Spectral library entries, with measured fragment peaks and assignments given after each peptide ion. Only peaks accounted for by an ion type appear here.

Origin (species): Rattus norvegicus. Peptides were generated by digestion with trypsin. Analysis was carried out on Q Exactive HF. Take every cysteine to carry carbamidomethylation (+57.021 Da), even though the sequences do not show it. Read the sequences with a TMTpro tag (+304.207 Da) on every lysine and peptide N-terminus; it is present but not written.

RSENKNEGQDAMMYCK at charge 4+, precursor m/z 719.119
1) 136.076(14%) (imm. Y)
2) 305.214(3%) (whole tag)
3) 451.320(21%) (y1)
4) 611.350(44%) (y2)
5) 774.414(37%) (y3)
6) 1036.494(4%) (y5)
7) 1107.531(4%) (y6)
8) 1337.777(2%) (b6)
9) 1449.794(2%) (b7-NH3)
10) 1466.821(8%) (b7)
11) 1523.845(2%) (b8)
12) 1623.906(3%) (a9)
13) 1651.900(3%) (b9)
14) 1749.902(6%) (b10-NH3)
15) 1766.927(100%) (b10)
16) 1809.969(3%) (a11)
17) 1819.940(2%) (b11-H2O)
18) 1820.939(4%) (b11-NH3)
19) 1837.964(84%) (b11)
20) 1941.010(12%) (a12)
21) 1950.983(3%) (b12-H2O)
22) 1951.981(4%) (b12-NH3)
23) 1969.005(78%) (b12)
24) 2072.050(4%) (a13)
25) 2100.045(33%) (b13)
26) 2235.113(3%) (a14)
27) 2263.110(8%) (b14)
28) 2395.142(3%) (y15-H2O)
Confidence: 99%

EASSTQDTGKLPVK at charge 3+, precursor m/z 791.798
1) 305.214(13%) (whole tag)
2) 434.257(19%) (b1)
3) 451.320(34%) (y1)
4) 505.294(10%) (b2)
5) 550.389(5%) (y2)
6) 592.326(8%) (b3)
7) 647.442(100%) (y3)
8) 679.359(7%) (b4)
9) 704.463(5%) (int TGKL)
10) 760.526(27%) (y4)
11) 780.406(7%) (b5)
12) 908.465(7%) (b6)
13) 1023.492(34%) (b7)
14) 1124.538(7%) (b8)
15) 1181.558(5%) (b9)
16) 1249.849(11%) (y6)
17) 1350.897(30%) (y7)
18) 1465.925(8%) (y8)
19) 1585.869(14%) (a10)
20) 1613.863(69%) (b10)
21) 1698.952(15%) (a11)
22) 1726.948(70%) (b11)
23) 1869.092(5%) (y12)
24) 1923.069(18%) (b13)
25) 1940.130(12%) (y13)
Confidence: 99%